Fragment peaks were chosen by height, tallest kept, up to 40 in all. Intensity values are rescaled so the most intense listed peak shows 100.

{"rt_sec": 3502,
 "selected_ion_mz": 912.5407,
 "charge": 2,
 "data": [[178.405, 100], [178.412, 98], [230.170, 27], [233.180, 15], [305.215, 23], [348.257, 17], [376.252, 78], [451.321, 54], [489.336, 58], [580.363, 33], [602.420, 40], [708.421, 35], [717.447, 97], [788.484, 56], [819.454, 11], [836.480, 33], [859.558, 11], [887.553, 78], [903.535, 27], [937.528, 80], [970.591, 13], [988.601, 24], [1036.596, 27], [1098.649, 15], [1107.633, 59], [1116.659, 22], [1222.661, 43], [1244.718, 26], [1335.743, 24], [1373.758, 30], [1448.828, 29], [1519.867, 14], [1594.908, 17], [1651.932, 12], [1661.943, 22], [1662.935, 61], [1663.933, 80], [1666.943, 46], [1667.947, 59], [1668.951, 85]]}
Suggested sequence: (tmtpro)-ALLDAVTQQEK(tmtpro)
Confidence in the match: near certain, 99%
Modified residues: a TMTpro tag on the N-terminus and a TMTpro tag on K11 | Monoisotopic mass: 1823.0650 Da | Error: +1.0 ppm | Explained intensity: 62% | Protein's organism: Homo sapiens | Order not fixed by the main ion series: none
Peak labels: 305.215 = tag ion, 348.257 = a1+, 376.252 = b1+, 451.321 = y1+, 489.336 = b2+, 580.363 = y2+, 602.420 = b3+, 708.421 = y3+, 717.447 = b4+, 788.484 = b5+, 819.454 = y4-NH3+, 836.480 = y4+, 859.558 = a6+, 887.553 = b6+, 903.535 = p-H2O++, 937.528 = y5+, 970.591 = b7-H2O+, 988.601 = b7+, 1036.596 = y6+, 1098.649 = b8-H2O+, 1107.633 = y7+, 1116.659 = b8+, 1222.661 = y8+, 1244.718 = b9+, 1335.743 = y9+, 1373.758 = b10+, 1448.828 = y10+

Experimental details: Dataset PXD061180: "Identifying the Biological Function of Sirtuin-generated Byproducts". The sample was prepared from Homo sapiens. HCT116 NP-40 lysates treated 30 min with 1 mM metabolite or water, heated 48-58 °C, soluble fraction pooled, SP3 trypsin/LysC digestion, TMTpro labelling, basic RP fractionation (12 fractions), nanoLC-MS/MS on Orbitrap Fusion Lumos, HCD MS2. Experimental condition: strain: HCT116; material: cell lysate; extract: soluble fraction after 48-58 °C heat gradient; multiplexed treatments: water control, O-acetyl-ADP-ribose, ADP-ribose, nicotinamide, NAD, AMP (1 mM each). Digestion enzyme: trypsin. MS/MS on Orbitrap Fusion Lumos, fragmentation by HCD.